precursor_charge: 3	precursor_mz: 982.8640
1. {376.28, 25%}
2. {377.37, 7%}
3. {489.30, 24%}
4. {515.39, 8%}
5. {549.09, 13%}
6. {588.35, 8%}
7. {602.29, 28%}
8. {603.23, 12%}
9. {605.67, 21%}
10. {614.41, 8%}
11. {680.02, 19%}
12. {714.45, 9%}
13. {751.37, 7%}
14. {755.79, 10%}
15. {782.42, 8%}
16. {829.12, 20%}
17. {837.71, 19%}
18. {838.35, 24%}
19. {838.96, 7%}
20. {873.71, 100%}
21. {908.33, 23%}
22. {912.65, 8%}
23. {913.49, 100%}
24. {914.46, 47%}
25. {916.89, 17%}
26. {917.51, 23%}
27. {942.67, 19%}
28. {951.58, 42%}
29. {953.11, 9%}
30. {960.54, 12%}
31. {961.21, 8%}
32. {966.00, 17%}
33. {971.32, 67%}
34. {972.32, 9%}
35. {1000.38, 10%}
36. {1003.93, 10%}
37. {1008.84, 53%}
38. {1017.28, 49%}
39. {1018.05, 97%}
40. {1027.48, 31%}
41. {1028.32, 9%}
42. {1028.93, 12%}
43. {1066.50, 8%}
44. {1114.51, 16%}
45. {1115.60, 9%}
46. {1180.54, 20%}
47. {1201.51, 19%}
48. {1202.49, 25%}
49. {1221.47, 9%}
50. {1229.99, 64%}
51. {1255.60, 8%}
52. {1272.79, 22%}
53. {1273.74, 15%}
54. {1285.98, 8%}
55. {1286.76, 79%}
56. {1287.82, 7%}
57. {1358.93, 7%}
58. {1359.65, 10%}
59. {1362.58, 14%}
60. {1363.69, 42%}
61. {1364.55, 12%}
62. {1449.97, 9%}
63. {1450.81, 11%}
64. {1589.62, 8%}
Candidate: [TMT6plex]-LAHSLFESIMSTQASSNPNNVLK[TMT6plex]
P(correct): 0.99
Other contenders: none found
Chemical formula: C123[13C]8H214N32[15N]2O40S
Monoisotopic mass: 2945.5686 Da
Backbone bonds with an ion: 9 of 22
Protein: Phosphoribosylformylglycinamidine synthase (Pfas, Q5SUR0)
Location: 246-268
Species: Mus musculus
Neutral mass: 2945.570 Da
Marked peaks:
mz,ion
376.28,y1
377.37,y1 isotope
489.30,y2
588.35,y3
614.41,b9^2+
680.02,b10^2+
714.45,b11-18^2+
829.12,b13-18^2+
838.35,b13^2+
873.71,b14^2+
913.49,y6
914.46,y6 isotope
916.89,y15^2+ or b15^2+
951.58,b16-18^2+ or y16-18^2+
960.54,y16^2+ or b16^2+
1017.28,b17^2+
1027.48,y7 or b7
1066.50,b18^2+
1114.51,y8 or b8
1180.54,b20^2+
1201.51,y9
1229.99,b21^2+
1255.60,y10-17
1272.79,y10
1273.74,y10 isotope
1285.98,b22^2+
1358.93,b10

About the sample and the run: Sample: Mus musculus. Conditions of this sample: material: liver; strain: Collaborative Cross inbred strains (mixed); mixed: 10 Collaborative Cross mice of both sexes plus pooled reference channel. Cleavage enzyme: trypsin. Fragmentation: CID; instrument: Orbitrap Fusion Lumos. Fragment tolerance: 0.5 m/z.